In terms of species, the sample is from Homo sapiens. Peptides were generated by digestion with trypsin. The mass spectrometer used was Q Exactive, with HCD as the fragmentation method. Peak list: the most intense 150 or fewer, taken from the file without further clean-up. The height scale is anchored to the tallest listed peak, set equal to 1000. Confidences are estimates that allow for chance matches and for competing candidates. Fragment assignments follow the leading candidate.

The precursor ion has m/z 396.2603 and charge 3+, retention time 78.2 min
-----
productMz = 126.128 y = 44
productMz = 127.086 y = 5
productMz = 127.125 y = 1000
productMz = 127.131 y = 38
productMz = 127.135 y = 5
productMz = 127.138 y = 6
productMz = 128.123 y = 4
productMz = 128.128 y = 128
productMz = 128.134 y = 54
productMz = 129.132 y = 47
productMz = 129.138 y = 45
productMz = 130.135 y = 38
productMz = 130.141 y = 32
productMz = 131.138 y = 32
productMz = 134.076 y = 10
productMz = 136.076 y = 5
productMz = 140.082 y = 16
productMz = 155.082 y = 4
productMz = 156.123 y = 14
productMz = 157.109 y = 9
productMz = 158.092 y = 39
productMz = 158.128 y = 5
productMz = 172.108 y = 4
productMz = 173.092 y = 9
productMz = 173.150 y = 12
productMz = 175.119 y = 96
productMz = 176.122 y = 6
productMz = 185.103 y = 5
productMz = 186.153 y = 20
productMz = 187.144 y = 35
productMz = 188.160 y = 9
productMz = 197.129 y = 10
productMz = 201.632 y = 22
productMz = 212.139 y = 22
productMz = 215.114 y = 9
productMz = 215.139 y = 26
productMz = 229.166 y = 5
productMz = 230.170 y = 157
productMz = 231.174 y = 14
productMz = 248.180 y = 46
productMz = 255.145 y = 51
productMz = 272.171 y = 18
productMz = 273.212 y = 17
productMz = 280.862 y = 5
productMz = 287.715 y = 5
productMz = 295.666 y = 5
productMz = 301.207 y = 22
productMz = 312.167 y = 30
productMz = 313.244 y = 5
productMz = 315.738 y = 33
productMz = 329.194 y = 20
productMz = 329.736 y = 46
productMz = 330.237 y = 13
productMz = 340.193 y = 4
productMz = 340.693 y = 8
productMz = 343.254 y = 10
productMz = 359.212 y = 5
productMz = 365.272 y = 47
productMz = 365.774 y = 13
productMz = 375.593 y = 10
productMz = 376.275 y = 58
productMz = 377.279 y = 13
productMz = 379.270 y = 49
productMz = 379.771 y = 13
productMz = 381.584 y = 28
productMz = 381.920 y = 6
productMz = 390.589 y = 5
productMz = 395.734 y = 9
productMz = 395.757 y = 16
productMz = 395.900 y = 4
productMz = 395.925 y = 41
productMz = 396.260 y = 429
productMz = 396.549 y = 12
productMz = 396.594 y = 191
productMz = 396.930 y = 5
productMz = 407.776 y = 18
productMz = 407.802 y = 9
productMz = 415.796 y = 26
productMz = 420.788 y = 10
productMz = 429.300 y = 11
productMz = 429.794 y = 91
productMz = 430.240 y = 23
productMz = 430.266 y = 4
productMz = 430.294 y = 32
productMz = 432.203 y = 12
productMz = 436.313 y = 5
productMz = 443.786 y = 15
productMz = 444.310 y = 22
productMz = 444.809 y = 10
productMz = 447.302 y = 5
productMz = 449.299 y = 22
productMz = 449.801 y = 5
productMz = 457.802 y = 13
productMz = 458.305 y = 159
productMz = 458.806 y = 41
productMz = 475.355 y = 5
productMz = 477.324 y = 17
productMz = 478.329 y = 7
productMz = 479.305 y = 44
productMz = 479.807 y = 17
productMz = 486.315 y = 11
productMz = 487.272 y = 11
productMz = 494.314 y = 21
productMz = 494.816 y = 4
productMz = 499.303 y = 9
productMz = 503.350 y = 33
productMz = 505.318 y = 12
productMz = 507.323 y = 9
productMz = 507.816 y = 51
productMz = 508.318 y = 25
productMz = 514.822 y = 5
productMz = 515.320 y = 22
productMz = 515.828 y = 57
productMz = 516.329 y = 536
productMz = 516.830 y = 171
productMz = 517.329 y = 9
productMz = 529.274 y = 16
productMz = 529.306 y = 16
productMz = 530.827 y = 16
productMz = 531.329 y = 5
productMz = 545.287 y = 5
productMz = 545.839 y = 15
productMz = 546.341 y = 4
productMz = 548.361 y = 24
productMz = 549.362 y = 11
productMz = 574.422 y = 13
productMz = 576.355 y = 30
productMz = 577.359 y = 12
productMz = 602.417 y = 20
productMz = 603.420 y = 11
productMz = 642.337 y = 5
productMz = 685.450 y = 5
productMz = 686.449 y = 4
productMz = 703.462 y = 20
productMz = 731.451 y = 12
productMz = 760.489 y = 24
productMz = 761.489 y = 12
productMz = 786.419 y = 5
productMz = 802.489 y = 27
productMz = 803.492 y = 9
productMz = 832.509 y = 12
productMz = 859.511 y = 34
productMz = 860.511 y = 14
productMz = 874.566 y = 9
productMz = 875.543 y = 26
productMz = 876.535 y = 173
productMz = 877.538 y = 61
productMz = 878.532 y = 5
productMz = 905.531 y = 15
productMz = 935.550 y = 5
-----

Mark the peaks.
175.119 [y1] | 272.171 [y2] | 329.194 [y3] | 430.240 [y4] | 529.306 [y5] | 443.786 [y6++] | 301.207 [b1] | 329.736 [b2++] | 379.270 [b3++] | 429.794 [b4++] | 458.305 [b5++] | 157.109 [y1-H2O] | 158.092 [y1-NH3] | 255.145 [y2-NH3] | 312.167 [y3-NH3] | 420.788 [b4-H2O++] | 449.299 [b5-H2O++] | 273.212 [a1] | 390.589 [prec-NH3+++] | 396.260 [prec+++] | 230.170 [intact tag] | 126.128 [reporter ion] | 127.125 [reporter ion] | 127.131 [reporter ion] | 127.135 [reporter ion] | 127.138 [reporter ion] | 128.123 [reporter ion] | 128.128 [reporter ion] | 128.134 [reporter ion] | 129.132 [reporter ion] | 129.138 [reporter ion] | 130.135 [reporter ion] | 130.141 [reporter ion] | 131.138 [reporter ion] | 176.122 [y1 13C] | 231.174 [intact tag 13C] | 330.237 [b2++ 13C] | 379.771 [b3++ 13C] | 396.594 [prec+++ 13C] | 396.930 [prec+++ 13C2] | 430.294 [b4++ 13C] | 449.801 [b5-H2O++ 13C] | 458.806 [b5++ 13C]

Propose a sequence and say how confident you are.
[TMT6plex]-AK[TMT6plex]VTGPR (confident)